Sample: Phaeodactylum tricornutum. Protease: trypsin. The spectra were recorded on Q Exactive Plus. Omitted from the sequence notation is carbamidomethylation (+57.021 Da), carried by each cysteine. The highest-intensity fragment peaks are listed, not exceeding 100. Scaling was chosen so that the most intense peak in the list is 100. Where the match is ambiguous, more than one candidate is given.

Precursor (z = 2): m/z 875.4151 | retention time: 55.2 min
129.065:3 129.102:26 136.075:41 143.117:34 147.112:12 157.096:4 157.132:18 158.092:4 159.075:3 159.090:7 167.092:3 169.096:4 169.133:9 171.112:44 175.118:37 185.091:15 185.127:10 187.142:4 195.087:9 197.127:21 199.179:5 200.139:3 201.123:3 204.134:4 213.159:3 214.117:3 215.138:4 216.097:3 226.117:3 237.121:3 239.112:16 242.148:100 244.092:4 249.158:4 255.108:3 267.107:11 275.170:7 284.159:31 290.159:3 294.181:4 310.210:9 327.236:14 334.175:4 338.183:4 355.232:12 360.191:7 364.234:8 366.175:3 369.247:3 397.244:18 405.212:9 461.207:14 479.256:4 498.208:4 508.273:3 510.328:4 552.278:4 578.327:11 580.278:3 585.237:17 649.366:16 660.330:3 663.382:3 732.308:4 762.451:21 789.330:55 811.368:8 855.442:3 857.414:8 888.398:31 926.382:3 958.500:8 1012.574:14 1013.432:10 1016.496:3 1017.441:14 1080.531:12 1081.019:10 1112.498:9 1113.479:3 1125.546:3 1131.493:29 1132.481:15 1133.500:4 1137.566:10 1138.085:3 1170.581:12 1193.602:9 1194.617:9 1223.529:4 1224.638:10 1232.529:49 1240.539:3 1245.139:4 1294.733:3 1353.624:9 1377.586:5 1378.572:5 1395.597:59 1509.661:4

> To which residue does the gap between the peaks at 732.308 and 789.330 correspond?
A difference of 57.022 is observed; it matches glycine (G), residue mass 57.021.

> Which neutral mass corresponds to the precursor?
Taking the proton mass 1.00728 off the m/z and then multiplying by 2 gives 1748.816 Da.

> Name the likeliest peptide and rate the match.
GIAIYTNEVGFSCYR
Probability: 0.99

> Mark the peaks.
129.102  int(VG-CO)
136.075  Imm-Y
143.117  a2
157.096  int(VG)
157.132  int(IA-CO)
158.092  y1-NH3
171.112  b2
175.118  y1
185.127  int(IA)
216.097  int(TN)
242.148  b3
244.092  int(NE)
327.236  a4
338.183  y2
355.232  b4
498.208  y3
585.237  y4
732.308  y5
789.330  y6
888.398  y7
1017.441  y8
1113.479  y9-H2O
1232.529  y10
1377.586  y11-H2O
1378.572  y11-NH3
1395.597  y11

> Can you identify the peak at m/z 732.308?
What appears at m/z 732.308 is y5, namely the last 5 residues (FSCYR), charge 1+.

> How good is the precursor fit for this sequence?
The calculated m/z comes out at 875.4169, for an error of -2.0 ppm.

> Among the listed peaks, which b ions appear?
b2, b3 and b4.

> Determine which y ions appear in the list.
y1, y2, y3, y4, y5, y6, y7, y8, y10 and y11.